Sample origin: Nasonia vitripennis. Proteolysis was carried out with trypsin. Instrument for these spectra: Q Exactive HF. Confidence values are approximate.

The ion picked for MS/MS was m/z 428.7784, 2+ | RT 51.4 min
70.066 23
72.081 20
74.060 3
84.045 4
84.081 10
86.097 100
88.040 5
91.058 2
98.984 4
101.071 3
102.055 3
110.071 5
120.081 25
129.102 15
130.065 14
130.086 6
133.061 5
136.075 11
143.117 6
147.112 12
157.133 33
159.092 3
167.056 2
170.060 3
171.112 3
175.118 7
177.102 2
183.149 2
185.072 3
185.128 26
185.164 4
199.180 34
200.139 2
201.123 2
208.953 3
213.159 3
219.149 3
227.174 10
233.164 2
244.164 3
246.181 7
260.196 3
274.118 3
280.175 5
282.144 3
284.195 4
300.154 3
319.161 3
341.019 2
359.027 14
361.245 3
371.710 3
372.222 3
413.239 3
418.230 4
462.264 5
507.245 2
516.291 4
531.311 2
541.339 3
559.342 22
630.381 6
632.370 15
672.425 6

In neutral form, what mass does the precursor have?
Take the m/z, subtract 1.00728, multiply what remains by 2, and you get 855.542 Da.

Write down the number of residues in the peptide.
A total of 8 residues.

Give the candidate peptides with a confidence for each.
ALLPTTLK (high, 95%)

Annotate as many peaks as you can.
147.11,y1
260.20,y2
361.25,y3
559.34,y5
280.18,y5(2+)
672.43,y6
185.13,b2
129.10,y1-H2O
130.09,y1-NH3
157.13,a2
199.18,internal LL-CO
227.17,internal LL
282.14,internal PTT-H2O
300.15,internal PTT
413.24,internal LPTT
70.07,imm. P
74.06,imm. T
84.08,imm. K-NH3
86.10,imm. L/I

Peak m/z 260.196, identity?
The peak at m/z 260.196 is assigned to y2, which represents the last 2 residues (LK), charge 1+.

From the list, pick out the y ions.
y1, y2, y3, y5 and y6.

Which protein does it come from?
Signal recognition particle subunit SRP68 (100123460, A0A7M7GC05), residues 439 to 446.